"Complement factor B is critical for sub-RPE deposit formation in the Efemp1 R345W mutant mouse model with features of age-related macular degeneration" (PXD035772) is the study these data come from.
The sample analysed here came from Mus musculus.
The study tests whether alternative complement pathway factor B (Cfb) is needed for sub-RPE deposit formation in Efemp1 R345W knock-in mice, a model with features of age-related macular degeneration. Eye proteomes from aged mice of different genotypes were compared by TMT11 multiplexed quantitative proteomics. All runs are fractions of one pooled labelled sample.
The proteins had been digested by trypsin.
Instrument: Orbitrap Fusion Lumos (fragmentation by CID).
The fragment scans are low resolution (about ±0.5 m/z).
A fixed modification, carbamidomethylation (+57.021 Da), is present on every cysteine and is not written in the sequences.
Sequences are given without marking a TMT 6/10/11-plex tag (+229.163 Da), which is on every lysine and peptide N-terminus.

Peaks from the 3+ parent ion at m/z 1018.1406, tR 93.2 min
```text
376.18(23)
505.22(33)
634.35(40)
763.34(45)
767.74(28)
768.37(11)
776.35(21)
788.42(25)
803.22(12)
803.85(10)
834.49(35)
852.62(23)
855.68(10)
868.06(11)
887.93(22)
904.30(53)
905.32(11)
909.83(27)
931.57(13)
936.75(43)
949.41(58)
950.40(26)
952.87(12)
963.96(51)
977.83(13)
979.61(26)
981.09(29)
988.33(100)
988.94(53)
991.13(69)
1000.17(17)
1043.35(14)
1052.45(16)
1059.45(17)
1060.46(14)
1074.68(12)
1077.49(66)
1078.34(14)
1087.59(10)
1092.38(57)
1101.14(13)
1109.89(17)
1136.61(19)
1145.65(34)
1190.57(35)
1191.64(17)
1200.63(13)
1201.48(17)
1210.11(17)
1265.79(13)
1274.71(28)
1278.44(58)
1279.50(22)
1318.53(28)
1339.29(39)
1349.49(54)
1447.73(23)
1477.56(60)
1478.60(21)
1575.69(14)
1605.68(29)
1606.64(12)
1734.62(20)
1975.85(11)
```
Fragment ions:
376.18,y1 +K
505.22,y2 +E
634.35,y3 +E
763.34,y4 +E
834.49,y5 +A
949.41,y6 +D
1077.49,y7 +Q
1190.57,y8 +L
1318.53,y9 +Q
1447.73,y10 +E
1575.69,y12 +GA
788.42,y12++
852.62,y13++ +Q
887.93,y14++ +A
952.87,y15++ +E
981.09,y16++ +G
776.35,b4
904.30,b5 +Q
1092.38,b7 +ST
1278.44,b9 +GE
1349.49,b10 +A
1477.56,b11 +Q
767.74,b12++ +G
1605.68,b13 +A
803.22,b13++
1734.62,b14 +E
868.06,b14++
1975.85,b16 +QL
988.33,b16++
1052.45,b17++ +Q
1109.89,b18++ +D
1145.65,b19++ +A
1210.11,b20++ +E
1274.71,b21++ +E
1339.29,b22++ +E
1059.45,y7-H2O
979.61,b16-H2O++
1043.35,b17-H2O++
1101.14,b18-H2O++
1136.61,b19-H2O++
1201.48,b20-H2O++ or b20-NH3++
905.32,b5 13C
950.40,y6 13C
1078.34,y7 13C
1191.64,y8 13C
1279.50,b9 13C
1478.60,b11 13C
1606.64,b13 13C
Peptide: CEQEQSTGEAQGAEQLQDAEEEK [99%]
Elemental formula: C117[13C]8H200N32[15N]2O52S
Monoisotopic mass: 3051.3981 Da
Share of listed intensity explained: 79%
Bonds covered: 18 of 22
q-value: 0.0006
Protein: Thioredoxin-related transmembrane protein 4 (Tmx4, Q8C0L0)
Residues: 222-244
Order not fixed by the main ion series: C1-E4, S6-T7